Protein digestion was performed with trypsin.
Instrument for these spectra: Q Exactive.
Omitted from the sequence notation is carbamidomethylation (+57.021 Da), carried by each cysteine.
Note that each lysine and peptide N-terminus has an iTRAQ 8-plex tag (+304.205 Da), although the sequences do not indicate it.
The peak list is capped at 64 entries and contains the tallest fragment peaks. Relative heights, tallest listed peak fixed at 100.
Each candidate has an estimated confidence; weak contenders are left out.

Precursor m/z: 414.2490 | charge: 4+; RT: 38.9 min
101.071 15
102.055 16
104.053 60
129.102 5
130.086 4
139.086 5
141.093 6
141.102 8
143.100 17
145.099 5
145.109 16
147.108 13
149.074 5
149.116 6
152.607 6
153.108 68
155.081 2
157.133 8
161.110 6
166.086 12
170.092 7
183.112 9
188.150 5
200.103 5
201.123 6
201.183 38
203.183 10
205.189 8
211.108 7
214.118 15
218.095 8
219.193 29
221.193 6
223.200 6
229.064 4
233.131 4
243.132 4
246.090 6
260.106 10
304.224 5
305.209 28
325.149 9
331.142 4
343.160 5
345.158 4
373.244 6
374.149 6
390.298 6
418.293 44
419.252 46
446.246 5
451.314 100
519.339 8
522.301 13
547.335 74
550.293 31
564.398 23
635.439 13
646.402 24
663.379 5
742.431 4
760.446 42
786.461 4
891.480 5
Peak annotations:
451.314 → y(1)
564.398 → y(2)
635.439 → y(3)
418.293 → b(1)
547.335 → b(2)
646.402 → b(3)
760.446 → b(4)
891.480 → b(5)
742.431 → b(4)-H2O
390.298 → a(1)
519.339 → a(2)
200.103 → QA internal
214.118 → VN internal
218.095 → NM-CO internal
246.090 → NM internal
260.106 → MQ internal
325.149 → EVN-H2O internal
331.142 → MQA internal
343.160 → EVN internal
345.158 → VNM internal
374.149 → NMQ internal
101.071 → imm. Q
102.055 → imm. E
104.053 → imm. M
305.209 → intact tag
Match: LEVNMQALK (confident, 99%)
Theoretical neutral mass: 1652.9745 Da
Mass error: -4.6 ppm
Intensity explained: 54%
Precursor neutral mass: 1652.967 Da
Stretches of unproven order: none